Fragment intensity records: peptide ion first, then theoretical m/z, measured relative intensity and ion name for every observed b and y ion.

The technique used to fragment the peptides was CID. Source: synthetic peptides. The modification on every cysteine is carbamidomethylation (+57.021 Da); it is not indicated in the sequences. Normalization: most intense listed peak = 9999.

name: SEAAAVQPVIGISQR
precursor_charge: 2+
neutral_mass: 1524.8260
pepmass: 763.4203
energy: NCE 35
productMz: [217.082, 288.119, 303.178, 359.156, 390.210, 430.193, 435.264, 499.293, 503.294, 529.262, 548.827, 560.315, 584.346, 619.864, 655.383, 657.320, 673.399, 754.373, 772.468, 853.441, 869.520, 966.525, 997.579, 1023.547, 1096.647, 1136.631, 1167.684, 1223.663, 1238.722, 1309.759, 1351.722]
ab: [42, 360, 114, 325, 1924, 985, 4, 67, 305, 2497, 29, 2995, 72, 281, 341, 2566, 1161, 273, 132, 649, 9999, 1498, 6552, 230, 2029, 1454, 824, 102, 98, 34, 70]
label: ["b2", "b3", "y2", "b4", "y3", "b5", "y8++", "y9++", "y4", "b6", "y10++", "y5", "y11++", "y12++", "y13++", "b7", "y6", "b8", "y7", "b9", "y8", "b10", "y9", "b11", "y10", "b12", "y11", "b13", "y12", "y13", "b14"]

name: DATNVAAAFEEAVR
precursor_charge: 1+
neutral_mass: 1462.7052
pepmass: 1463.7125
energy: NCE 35
productMz: [474.267, 501.230, 572.267, 603.310, 643.305, 714.342, 750.378, 821.415, 861.410, 892.452, 963.489, 990.453, 1062.558, 1119.495, 1176.601, 1190.532, 1277.648, 1289.601, 1348.686]
ab: [305, 33, 43, 80, 66, 123, 102, 207, 112, 227, 236, 73, 352, 94, 227, 151, 355, 70, 9999]
label: ["y4", "b5", "b6", "y5", "b7", "b8", "y6", "y7", "b9", "y8", "y9", "b10", "y10", "b11", "y11", "b12", "y12", "b13", "y13"]

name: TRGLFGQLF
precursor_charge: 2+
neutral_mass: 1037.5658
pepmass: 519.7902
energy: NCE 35
productMz: [166.086, 258.156, 279.170, 315.178, 380.709, 407.229, 428.262, 437.251, 464.250, 469.266, 575.330, 611.319, 632.352, 724.403, 760.410, 781.424, 873.494]
ab: [1293, 288, 2622, 29, 573, 262, 5786, 9999, 788, 67, 1797, 845, 380, 53, 4326, 554, 4104]
label: ["y1", "b2", "y2", "b3", "b7++", "y3", "b4", "b8++", "y4", "y8++", "b5", "y5", "b6", "y6", "b7", "y7", "b8"]

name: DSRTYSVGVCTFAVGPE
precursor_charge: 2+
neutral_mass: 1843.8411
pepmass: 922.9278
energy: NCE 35
productMz: [302.135, 359.167, 401.203, 460.215, 472.240, 483.238, 563.253, 619.309, 623.278, 687.311, 710.310, 720.356, 722.830, 772.364, 800.875, 809.379, 821.898, 849.401, 865.414, 866.400, 880.387, 965.469, 979.455, 1036.477, 1125.499, 1135.545, 1222.577, 1226.547, 1373.615, 1385.641, 1444.653, 1486.688, 1543.721, 1600.742, 1642.789]
ab: [2236, 475, 1169, 754, 851, 230, 666, 923, 2015, 490, 1410, 1959, 1566, 1628, 1544, 8295, 1649, 4914, 2854, 1748, 4892, 5888, 688, 5019, 1886, 1593, 2024, 1420, 2355, 469, 3850, 495, 9999, 3864, 22]
label: ["y3", "b3", "y4", "b4", "y5", "b9++", "b10++", "y6", "b5", "b12++", "b6", "y7", "b13++", "b14++", "b15++", "b7", "y15++", "b16++", "y16++", "b8", "y8", "b9", "y9", "y10", "b10", "y11", "y12", "b11", "b12", "y13", "b13", "y14", "b14", "b15", "y15"]

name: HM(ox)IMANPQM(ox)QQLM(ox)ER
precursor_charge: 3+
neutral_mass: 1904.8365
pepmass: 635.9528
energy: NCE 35
productMz: [226.102, 265.117, 282.644, 285.102, 300.635, 304.162, 357.657, 398.186, 406.183, 410.703, 451.197, 470.212, 484.220, 529.226, 543.730, 548.250, 564.281, 596.776, 600.263, 607.759, 653.798, 671.789, 689.316, 692.340, 714.306, 728.331, 754.836, 801.848, 811.359, 811.378, 820.398, 866.370, 939.418, 967.434, 1086.453, 1095.492, 1192.545, 1214.511]
ab: [635, 31, 88, 125, 91, 578, 201, 185, 422, 360, 1393, 690, 1157, 574, 3200, 271, 1752, 9999, 1380, 1286, 438, 1992, 159, 1072, 6235, 2135, 71, 1567, 220, 220, 1495, 773, 625, 1722, 686, 70, 54, 53]
label: ["y3++", "b4++", "y4++", "b2", "b5++", "y2", "b6++", "b3", "b7++", "y6++", "y3", "b8++", "y7++", "b4", "b9++", "y8++", "y4", "y9++", "b5", "b10++", "y10++", "b11++", "y11++", "y5", "b6", "b12++", "y12++", "b13++", "b7", "y13++", "y6", "b14++", "b8", "y7", "b9", "y8", "y9", "b10"]